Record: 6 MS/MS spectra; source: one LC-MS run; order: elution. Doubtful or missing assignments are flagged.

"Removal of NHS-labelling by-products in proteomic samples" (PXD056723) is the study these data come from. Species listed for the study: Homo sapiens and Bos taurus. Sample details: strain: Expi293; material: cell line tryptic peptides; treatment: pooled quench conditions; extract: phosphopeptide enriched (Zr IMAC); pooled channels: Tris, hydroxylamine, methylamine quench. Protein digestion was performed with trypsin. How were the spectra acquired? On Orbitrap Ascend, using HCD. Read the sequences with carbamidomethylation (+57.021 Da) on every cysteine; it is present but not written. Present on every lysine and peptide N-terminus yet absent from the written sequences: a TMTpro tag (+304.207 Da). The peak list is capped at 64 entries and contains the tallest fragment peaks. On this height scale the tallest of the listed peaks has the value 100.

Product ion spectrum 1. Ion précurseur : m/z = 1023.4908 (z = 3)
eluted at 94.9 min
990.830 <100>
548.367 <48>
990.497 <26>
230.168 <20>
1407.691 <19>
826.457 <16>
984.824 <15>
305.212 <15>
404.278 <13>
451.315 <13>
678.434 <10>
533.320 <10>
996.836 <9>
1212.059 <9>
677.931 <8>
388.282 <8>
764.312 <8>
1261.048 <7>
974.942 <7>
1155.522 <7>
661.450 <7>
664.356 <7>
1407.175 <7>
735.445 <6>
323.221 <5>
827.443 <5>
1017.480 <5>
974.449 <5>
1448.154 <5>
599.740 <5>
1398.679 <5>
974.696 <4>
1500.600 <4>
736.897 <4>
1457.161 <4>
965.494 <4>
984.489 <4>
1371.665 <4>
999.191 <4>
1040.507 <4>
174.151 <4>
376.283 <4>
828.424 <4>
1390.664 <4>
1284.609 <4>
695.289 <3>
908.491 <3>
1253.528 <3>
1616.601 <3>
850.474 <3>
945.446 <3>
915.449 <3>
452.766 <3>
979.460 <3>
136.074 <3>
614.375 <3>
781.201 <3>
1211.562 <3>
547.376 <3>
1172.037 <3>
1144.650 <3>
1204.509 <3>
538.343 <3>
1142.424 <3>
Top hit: VEMYS(+79.97)GSDDDDDFNKLPK as its M+1 isotope - tentative; alternatively VEMYSGS(+79.97)DDDDDFNKLPK as its M+1 isotope - tentative
Too few site-determining ions to place the modification firmly.
Protein match: Eukaryotic translation initiation factor 5B (EIF5B, O60841); Species: Homo sapiens; Measured neutral mass: 3067.451 Da (M+1 peak)
Marked peaks, assuming the first:
990.830 <100> (prec-H3PO4+++ 13C)
548.367 <48> (y2+)
990.497 <26> (prec-H3PO4+++)
230.168 <20> (?)
1407.691 <19> (?)
826.457 <16> (?)
984.824 <15> (?)
305.212 <15> (intact tag)
404.278 <13> (b1+)
451.315 <13> (y1+)
678.434 <10> (y6++ 13C)
533.320 <10> (b2+)
996.836 <9> (?)
1212.059 <9> (b16-H3PO4++ 13C)
677.931 <8> (y6++)
388.282 <8> (?)
764.312 <8> (?)
1261.048 <7> (?)
974.942 <7> (?)
1155.522 <7> (b8-H3PO4+)
661.450 <7> (y3+)
664.356 <7> (b3+)
1407.175 <7> (?)
735.445 <6> (y7++)
323.221 <5> (?)
827.443 <5> (?)
1017.480 <5> (prec-NH3+++)
974.449 <5> (?)
1448.154 <5> (?)
599.740 <5> (?)
1398.679 <5> (?)
974.696 <4> (?)
1500.600 <4> (b11-H3PO4+)
736.897 <4> (?)
1457.161 <4> (?)
965.494 <4> (y11++)
984.489 <4> (?)
1371.665 <4> (?)
999.191 <4> (?)
1040.507 <4> (?)
174.151 <4> (?)
376.283 <4> (a1+)
828.424 <4> (?)
1390.664 <4> (?)
1284.609 <4> (?)
695.289 <3> (?)
908.491 <3> (?)
1253.528 <3> (?)
1616.601 <3> (?)
850.474 <3> (y9++)
945.446 <3> (?)
915.449 <3> (?)
452.766 <3> (?)
979.460 <3> (?)
136.074 <3> (imm(Y))
614.375 <3> (?)
781.201 <3> (?)
1211.562 <3> (b16-H3PO4++)
547.376 <3> (y4++)
1172.037 <3> (?)
1144.650 <3> (?)
1204.509 <3> (?)
538.343 <3> (?)
1142.424 <3> (?)

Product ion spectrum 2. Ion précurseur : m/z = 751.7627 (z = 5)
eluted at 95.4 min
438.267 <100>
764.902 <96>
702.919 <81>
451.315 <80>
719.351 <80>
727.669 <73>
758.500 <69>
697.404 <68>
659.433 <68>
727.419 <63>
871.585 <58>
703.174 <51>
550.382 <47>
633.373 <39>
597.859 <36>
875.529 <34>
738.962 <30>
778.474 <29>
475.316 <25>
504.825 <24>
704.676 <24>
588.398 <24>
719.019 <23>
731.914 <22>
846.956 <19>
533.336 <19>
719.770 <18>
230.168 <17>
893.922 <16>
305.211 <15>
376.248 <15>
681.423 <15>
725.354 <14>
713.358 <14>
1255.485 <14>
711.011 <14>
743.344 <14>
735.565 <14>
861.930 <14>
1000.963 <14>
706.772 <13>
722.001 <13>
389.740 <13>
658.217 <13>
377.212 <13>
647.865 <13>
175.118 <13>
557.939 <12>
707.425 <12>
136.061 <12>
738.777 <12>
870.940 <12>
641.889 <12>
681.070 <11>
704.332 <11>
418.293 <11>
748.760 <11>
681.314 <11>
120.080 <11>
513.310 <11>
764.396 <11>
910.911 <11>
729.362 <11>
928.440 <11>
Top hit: LGLAVIHGEAQCAEMDMDDGRHS(+79.97)PPMVK as its M+2 isotope - firm
Cleavages seen: 16 of 27; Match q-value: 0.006; Protein match: Phosphoribosyl pyrophosphate synthase-associated protein 1 (PRPSAP1, Q08DW2); Species: Bos taurus; Measured neutral mass: 3753.777 Da (M+2 peak)
Marked peaks:
438.267 <100> (y5++)
764.902 <96> (?)
702.919 <81> (?)
451.315 <80> (y1+)
719.351 <80> (?)
727.669 <73> (?)
758.500 <69> (b5+)
697.404 <68> (b11++)
659.433 <68> (b4+)
727.419 <63> (?)
871.585 <58> (b6+)
703.174 <51> (?)
550.382 <47> (y2+)
633.373 <39> (b10++)
597.859 <36> (b9++)
875.529 <34> (y5+)
738.962 <30> (?)
778.474 <29> (y4+)
475.316 <25> (b2+)
504.825 <24> (b7++)
704.676 <24> (?)
588.398 <24> (b3+)
719.019 <23> (?)
731.914 <22> (?)
846.956 <19> (?)
533.336 <19> (b8++)
719.770 <18> (?)
230.168 <17> (?)
893.922 <16> (?)
305.211 <15> (intact tag)
376.248 <15> (?)
681.423 <15> (y3+)
725.354 <14> (?)
713.358 <14> (?)
1255.485 <14> (?)
711.011 <14> (?)
743.344 <14> (?)
735.565 <14> (?)
861.930 <14> (?)
1000.963 <14> (?)
706.772 <13> (?)
722.001 <13> (?)
389.740 <13> (y4++)
658.217 <13> (?)
377.212 <13> (?)
647.865 <13> (y9-H3PO4++)
175.118 <13> (?)
557.939 <12> (?)
707.425 <12> (?)
136.061 <12> (?)
738.777 <12> (?)
870.940 <12> (?)
641.889 <12> (?)
681.070 <11> (?)
704.332 <11> (?)
418.293 <11> (b1+)
748.760 <11> (?)
681.314 <11> (?)
120.080 <11> (?)
513.310 <11> (?)
764.396 <11> (?)
910.911 <11> (?)
729.362 <11> (?)
928.440 <11> (?)

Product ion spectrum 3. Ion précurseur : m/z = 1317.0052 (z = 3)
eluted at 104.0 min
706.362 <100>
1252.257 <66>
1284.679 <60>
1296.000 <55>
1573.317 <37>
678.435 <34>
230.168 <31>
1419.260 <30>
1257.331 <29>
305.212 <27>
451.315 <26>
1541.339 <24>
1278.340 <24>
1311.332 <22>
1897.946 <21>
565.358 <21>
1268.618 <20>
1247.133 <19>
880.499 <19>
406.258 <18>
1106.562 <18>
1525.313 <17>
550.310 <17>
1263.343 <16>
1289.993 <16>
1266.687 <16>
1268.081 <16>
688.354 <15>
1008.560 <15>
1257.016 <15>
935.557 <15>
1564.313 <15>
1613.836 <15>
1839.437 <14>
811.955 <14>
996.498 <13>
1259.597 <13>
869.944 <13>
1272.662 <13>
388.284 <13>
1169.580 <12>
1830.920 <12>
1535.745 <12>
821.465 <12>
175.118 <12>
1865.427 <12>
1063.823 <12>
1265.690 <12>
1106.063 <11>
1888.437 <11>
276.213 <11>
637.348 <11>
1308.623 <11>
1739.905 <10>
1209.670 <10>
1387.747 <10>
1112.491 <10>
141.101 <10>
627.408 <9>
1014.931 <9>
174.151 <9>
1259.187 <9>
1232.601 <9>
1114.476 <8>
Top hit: TGSSS(+79.97)PPGGPPKPGSQLDSM(+15.99)LGSLQSDLNK as its M+1 isotope - good
Cleavages seen: 11 of 29; Measured neutral mass: 3947.994 Da (M+1 peak)
Marked peaks:
706.362 <100> (b5-H3PO4+)
1252.257 <66> (?)
1284.679 <60> (?)
1296.000 <55> (?)
1573.317 <37> (?)
678.435 <34> (y3+)
230.168 <31> (?)
1419.260 <30> (?)
1257.331 <29> (?)
305.212 <27> (intact tag)
451.315 <26> (y1+)
1541.339 <24> (?)
1278.340 <24> (?)
1311.332 <22> (?)
1897.946 <21> (?)
565.358 <21> (y2+)
1268.618 <20> (?)
1247.133 <19> (?)
880.499 <19> (y5+)
406.258 <18> (b1+)
1106.562 <18> (?)
1525.313 <17> (?)
550.310 <17> (b3+)
1263.343 <16> (?)
1289.993 <16> (?)
1266.687 <16> (y9+ 13C)
1268.081 <16> (?)
688.354 <15> (?)
1008.560 <15> (y6+)
1257.016 <15> (?)
935.557 <15> (?)
1564.313 <15> (y25-NH3++)
1613.836 <15> (?)
1839.437 <14> (?)
811.955 <14> (?)
996.498 <13> (?)
1259.597 <13> (?)
869.944 <13> (b12++)
1272.662 <13> (?)
388.284 <13> (?)
1169.580 <12> (?)
1830.920 <12> (?)
1535.745 <12> (?)
821.465 <12> (?)
175.118 <12> (?)
1865.427 <12> (?)
1063.823 <12> (?)
1265.690 <12> (y9+)
1106.063 <11> (?)
1888.437 <11> (?)
276.213 <11> (?)
637.348 <11> (b4+)
1308.623 <11> (?)
1739.905 <10> (?)
1209.670 <10> (?)
1387.747 <10> (?)
1112.491 <10> (b9+)
141.101 <10> (?)
627.408 <9> (internal PPK)
1014.931 <9> (?)
174.151 <9> (?)
1259.187 <9> (?)
1232.601 <9> (?)
1114.476 <8> (?)

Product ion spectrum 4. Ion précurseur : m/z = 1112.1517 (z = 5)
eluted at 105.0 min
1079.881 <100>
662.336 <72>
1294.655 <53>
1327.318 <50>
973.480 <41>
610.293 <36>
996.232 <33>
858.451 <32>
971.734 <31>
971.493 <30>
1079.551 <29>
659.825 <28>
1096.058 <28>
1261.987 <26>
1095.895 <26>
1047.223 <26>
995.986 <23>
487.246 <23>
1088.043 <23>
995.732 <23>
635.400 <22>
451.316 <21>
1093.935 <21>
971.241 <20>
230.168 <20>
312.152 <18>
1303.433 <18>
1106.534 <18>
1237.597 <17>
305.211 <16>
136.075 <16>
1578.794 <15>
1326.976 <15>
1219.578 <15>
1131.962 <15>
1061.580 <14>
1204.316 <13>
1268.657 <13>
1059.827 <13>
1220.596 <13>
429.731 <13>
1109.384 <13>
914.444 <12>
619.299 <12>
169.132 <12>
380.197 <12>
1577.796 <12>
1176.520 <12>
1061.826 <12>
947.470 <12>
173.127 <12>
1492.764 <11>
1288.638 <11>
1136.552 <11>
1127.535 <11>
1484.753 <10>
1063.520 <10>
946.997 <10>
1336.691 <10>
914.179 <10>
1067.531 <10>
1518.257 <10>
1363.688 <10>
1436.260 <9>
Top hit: NENPVDYTVQIPPSTTYAIT(+79.97)PMKRPMEEDGEEKS(+79.97)PSK as its M+1 isotope - speculative; alternatively NENPVDYTVQIPPS(+79.97)TTYAITPMKRPMEEDGEEKS(+79.97)PSK as its M+1 isotope - speculative; alternatively NENPVDYTVQIPPST(+79.97)TYAITPMKRPMEEDGEEKS(+79.97)PSK as its M+1 isotope - speculative; alternatively NENPVDYTVQIPPSTT(+79.97)YAITPMKRPMEEDGEEKS(+79.97)PSK as its M+1 isotope - speculative
Too few site-determining ions to place the modification firmly.
Measured neutral mass: 5555.722 Da (M+1 peak)
Marked peaks, assuming the first:
1079.881 <100> (?)
662.336 <72> (b3+)
1294.655 <53> (?)
1327.318 <50> (y26+++ 13C)
973.480 <41> (b6+)
610.293 <36> (?)
996.232 <33> (?)
858.451 <32> (b5+)
971.734 <31> (?)
971.493 <30> (?)
1079.551 <29> (?)
659.825 <28> (?)
1096.058 <28> (?)
1261.987 <26> (?)
1095.895 <26> (?)
1047.223 <26> (?)
995.986 <23> (?)
487.246 <23> (?)
1088.043 <23> (?)
995.732 <23> (?)
635.400 <22> (y3+)
451.316 <21> (y1+)
1093.935 <21> (?)
971.241 <20> (?)
230.168 <20> (?)
312.152 <18> (internal PVD)
1303.433 <18> (?)
1106.534 <18> (?)
1237.597 <17> (b8+)
305.211 <16> (intact tag)
136.075 <16> (imm(Y))
1578.794 <15> (b11+ 13C)
1326.976 <15> (y26+++)
1219.578 <15> (b8-H2O+)
1131.962 <15> (?)
1061.580 <14> (?)
1204.316 <13> (?)
1268.657 <13> (?)
1059.827 <13> (?)
1220.596 <13> (?)
429.731 <13> (?)
1109.384 <13> (?)
914.444 <12> (?)
619.299 <12> (?)
169.132 <12> (?)
380.197 <12> (?)
1577.796 <12> (b11+)
1176.520 <12> (?)
1061.826 <12> (?)
947.470 <12> (?)
173.127 <12> (?)
1492.764 <11> (y7+)
1288.638 <11> (?)
1136.552 <11> (b7+)
1127.535 <11> (?)
1484.753 <10> (?)
1063.520 <10> (?)
946.997 <10> (?)
1336.691 <10> (?)
914.179 <10> (?)
1067.531 <10> (?)
1518.257 <10> (?)
1363.688 <10> (?)
1436.260 <9> (?)

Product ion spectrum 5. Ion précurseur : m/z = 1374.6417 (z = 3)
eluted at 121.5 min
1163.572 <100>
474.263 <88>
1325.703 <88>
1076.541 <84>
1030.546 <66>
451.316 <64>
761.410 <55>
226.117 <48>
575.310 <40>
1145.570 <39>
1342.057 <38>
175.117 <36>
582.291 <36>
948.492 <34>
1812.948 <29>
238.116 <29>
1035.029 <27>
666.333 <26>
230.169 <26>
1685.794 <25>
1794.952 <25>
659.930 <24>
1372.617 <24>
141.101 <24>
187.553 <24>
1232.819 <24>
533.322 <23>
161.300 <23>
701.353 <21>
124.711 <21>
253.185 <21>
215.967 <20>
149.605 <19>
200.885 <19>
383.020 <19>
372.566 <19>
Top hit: DISAQEGASPASLMAMGTTSPQLSLSSS(+79.97)PTASVTPTTR as its M+2 isotope - speculative; alternatively DISAQEGASPASLMAMGTTS(+79.97)PQLSLSSSPTASVTPTTR as its M+2 isotope - speculative; alternatively DISAQEGASPASLMAMGTTSPQLSLSS(+79.97)SPTASVTPTTR as its M+2 isotope - speculative; alternatively DISAQEGASPASLMAMGTTSPQLSLS(+79.97)SSPTASVTPTTR as its M+2 isotope - speculative
Too few site-determining ions to place the modification firmly.
Measured neutral mass: 4120.903 Da (M+2 peak)
Marked peaks, assuming the first:
1163.572 <100> (b9+)
474.263 <88> (y4+)
1325.703 <88> (?)
1076.541 <84> (b8+)
1030.546 <66> (y10+)
451.316 <64> (?)
761.410 <55> (y7+)
226.117 <48> (internal PQ)
575.310 <40> (y5+)
1145.570 <39> (b9-H2O+)
1342.057 <38> (?)
175.117 <36> (y1+)
582.291 <36> (?)
948.492 <34> (b6+)
1812.948 <29> (?)
238.116 <29> (?)
1035.029 <27> (?)
666.333 <26> (?)
230.169 <26> (?)
1685.794 <25> (?)
1794.952 <25> (?)
659.930 <24> (?)
1372.617 <24> (?)
141.101 <24> (?)
187.553 <24> (?)
1232.819 <24> (?)
533.322 <23> (b2+)
161.300 <23> (?)
701.353 <21> (?)
124.711 <21> (?)
253.185 <21> (?)
215.967 <20> (?)
149.605 <19> (?)
200.885 <19> (?)
383.020 <19> (?)
372.566 <19> (?)

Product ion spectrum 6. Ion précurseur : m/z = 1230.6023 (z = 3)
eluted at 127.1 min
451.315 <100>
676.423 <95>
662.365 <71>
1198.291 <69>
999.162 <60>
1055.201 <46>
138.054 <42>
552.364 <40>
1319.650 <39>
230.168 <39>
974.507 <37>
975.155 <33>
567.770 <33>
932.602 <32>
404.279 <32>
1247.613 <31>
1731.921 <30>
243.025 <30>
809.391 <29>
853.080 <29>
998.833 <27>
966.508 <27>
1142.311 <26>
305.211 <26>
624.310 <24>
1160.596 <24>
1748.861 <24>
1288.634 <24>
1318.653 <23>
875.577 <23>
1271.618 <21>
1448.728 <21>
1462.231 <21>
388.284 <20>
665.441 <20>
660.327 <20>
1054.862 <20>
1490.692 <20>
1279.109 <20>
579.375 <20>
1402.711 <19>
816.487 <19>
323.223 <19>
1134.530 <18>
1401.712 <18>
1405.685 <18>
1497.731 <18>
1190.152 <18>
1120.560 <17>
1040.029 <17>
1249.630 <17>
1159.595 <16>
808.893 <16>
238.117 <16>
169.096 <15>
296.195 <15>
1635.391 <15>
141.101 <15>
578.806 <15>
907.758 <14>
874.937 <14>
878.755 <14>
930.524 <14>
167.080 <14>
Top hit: VEEPSQCLASGTAISELIIEDNNAS(+79.97)PQK as its M+1 isotope - firm
Cleavages seen: 10 of 27; Protein match: Telomere-associated protein RIF1 (RIF1, Q5UIP0); Species: Homo sapiens; Measured neutral mass: 3688.785 Da (M+1 peak)
Marked peaks:
451.315 <100> (y1+)
676.423 <95> (y3+)
662.365 <71> (b3+)
1198.291 <69> (?)
999.162 <60> (?)
1055.201 <46> (?)
138.054 <42> (?)
552.364 <40> (?)
1319.650 <39> (b9+ 13C)
230.168 <39> (?)
974.507 <37> (b6+)
975.155 <33> (?)
567.770 <33> (?)
932.602 <32> (?)
404.279 <32> (b1+)
1247.613 <31> (b8+)
1731.921 <30> (?)
243.025 <30> (?)
809.391 <29> (?)
853.080 <29> (?)
998.833 <27> (?)
966.508 <27> (?)
1142.311 <26> (?)
305.211 <26> (intact tag)
624.310 <24> (?)
1160.596 <24> (y8-H3PO4+ 13C)
1748.861 <24> (?)
1288.634 <24> (y9-H3PO4+)
1318.653 <23> (b9+)
875.577 <23> (?)
1271.618 <21> (?)
1448.728 <21> (?)
1462.231 <21> (?)
388.284 <20> (?)
665.441 <20> (?)
660.327 <20> (?)
1054.862 <20> (?)
1490.692 <20> (?)
1279.109 <20> (?)
579.375 <20> (y2+)
1402.711 <19> (y10-H3PO4+ 13C)
816.487 <19> (y5-H3PO4+)
323.223 <19> (?)
1134.530 <18> (b7+)
1401.712 <18> (y10-H3PO4+)
1405.685 <18> (b10+)
1497.731 <18> (?)
1190.152 <18> (?)
1120.560 <17> (?)
1040.029 <17> (?)
1249.630 <17> (?)
1159.595 <16> (y8-H3PO4+)
808.893 <16> (?)
238.117 <16> (?)
169.096 <15> (?)
296.195 <15> (?)
1635.391 <15> (?)
141.101 <15> (?)
578.806 <15> (?)
907.758 <14> (?)
874.937 <14> (?)
878.755 <14> (?)
930.524 <14> (y6-H3PO4+)
167.080 <14> (?)